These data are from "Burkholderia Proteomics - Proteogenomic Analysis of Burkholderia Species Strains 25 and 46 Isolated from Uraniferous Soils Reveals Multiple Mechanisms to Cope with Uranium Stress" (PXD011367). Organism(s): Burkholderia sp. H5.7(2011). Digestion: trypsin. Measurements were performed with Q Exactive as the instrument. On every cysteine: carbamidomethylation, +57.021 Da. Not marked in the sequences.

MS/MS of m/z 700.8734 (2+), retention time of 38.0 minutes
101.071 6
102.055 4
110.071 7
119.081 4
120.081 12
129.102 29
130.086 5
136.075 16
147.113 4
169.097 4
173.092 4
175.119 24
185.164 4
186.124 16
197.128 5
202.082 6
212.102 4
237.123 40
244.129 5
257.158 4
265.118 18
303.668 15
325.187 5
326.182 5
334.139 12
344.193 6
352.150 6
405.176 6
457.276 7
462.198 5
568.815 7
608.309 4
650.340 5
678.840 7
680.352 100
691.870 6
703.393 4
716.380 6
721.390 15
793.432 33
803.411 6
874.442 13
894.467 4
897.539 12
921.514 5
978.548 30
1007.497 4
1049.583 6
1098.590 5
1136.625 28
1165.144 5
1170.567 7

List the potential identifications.
TYSAGKIPGGFFR - 99%

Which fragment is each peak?
120.08  F immonium
136.08  Y immonium
175.12  y_1
186.12  int(GK)
212.10  int(PGG)
237.12  a_2
257.16  int(AGK)
265.12  b_2
325.19  int(IPGG)
334.14  b_3-18
344.19  int(SAGK)
352.15  b_3
405.18  b_4-18
462.20  b_5-18
568.82  y_11^2+
608.31  b_6
650.34  y_12^2+
680.35  y_6
691.87  precursor-18^2+
721.39  b_7
793.43  y_7
921.51  y_8
978.55  y_9
1049.58  y_10
1136.63  y_11

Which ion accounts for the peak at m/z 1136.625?
The signal at m/z 1136.625 is annotated y_11: the last 11 residues (SAGKIPGGFFR), charge 1+.